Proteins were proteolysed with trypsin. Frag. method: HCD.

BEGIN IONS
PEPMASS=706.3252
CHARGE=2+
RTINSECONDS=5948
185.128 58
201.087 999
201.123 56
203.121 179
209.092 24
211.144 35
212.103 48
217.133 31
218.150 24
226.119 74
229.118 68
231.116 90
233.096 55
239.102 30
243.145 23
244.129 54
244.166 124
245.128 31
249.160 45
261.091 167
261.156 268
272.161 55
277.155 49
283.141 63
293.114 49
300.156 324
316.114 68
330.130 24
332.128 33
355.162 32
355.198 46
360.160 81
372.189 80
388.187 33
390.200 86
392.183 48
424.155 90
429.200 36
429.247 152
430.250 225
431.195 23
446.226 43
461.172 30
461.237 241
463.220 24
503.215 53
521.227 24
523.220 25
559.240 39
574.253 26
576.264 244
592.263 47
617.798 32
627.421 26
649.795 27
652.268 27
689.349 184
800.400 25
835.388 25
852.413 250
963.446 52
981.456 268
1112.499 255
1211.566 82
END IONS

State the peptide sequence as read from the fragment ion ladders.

The precursor appears at m/z 706.3252 with charge 2+; its neutral mass is 1410.636 Da.

Beginning at water plus a proton (19.018), read the y ions from the C-terminus:
y2 261.156: +242.138 = a gap that could be E + L/I, or K + N
y3 390.200: +129.044 = E
y4 461.237: +71.037 = A
y5 576.264: +115.027 = D
y6 689.349: +113.085 = L/I
y7 852.413: +163.064 = Y
y8 981.456: +129.043 = E
y9 1112.499: +131.043 = M
y10 1211.566: +99.067 = V
From the last y ion to the intact peptide (MH+): 200.08 = a gap that could be A + E, or C + P

b ladder as read from the N-terminus, with a proton (1.007) as the base:
b2 201.087: +200.080 = a gap that could be A + E, or C + P
b3 300.156: +99.069 = V
b4 431.195: +131.039 = M

These steps get as far as [200.080]VMEYLDAE[242.138], leaving the gaps open. Any L could be I.

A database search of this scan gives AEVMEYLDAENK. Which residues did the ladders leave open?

200.080 Da is AE, whose residues add up to 200.080.
242.138 Da is NK, whose residues add up to 242.138.
Its calculated mass is 1410.634 Da, and the precursor gives 1410.636.

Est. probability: 99%
Marked peaks: 201.087 is b2, 201.123 is internal-EV-CO, 203.121 is internal-VM-CO, 229.118 is internal-EV, 231.116 is internal-VM, 233.096 is internal-ME-CO, 243.145 is y2-H2O, 244.129 is y2-NH3, 249.160 is internal-YL-CO, 261.091 is internal-ME, 261.156 is y2, 272.161 is a3, 277.155 is internal-YL, 293.114 is internal-EY, 300.156 is b3, 316.114 is internal-DAE, 360.160 is internal-EVM, 372.189 is y3-H2O, 390.200 is y3, 392.183 is internal-YLD, 424.155 is internal-MEY, 429.200 is internal-LDAE, 431.195 is b4, 461.237 is y4, 463.220 is internal-YLDA, 521.227 is internal-EYLD, 523.220 is internal-VMEY, 559.240 is y5-NH3, 576.264 is y5, 689.349 is y6, 835.388 is y7-NH3, 852.413 is y7, 963.446 is y8-H2O, 981.456 is y8, 1112.499 is y9, 1211.566 is y10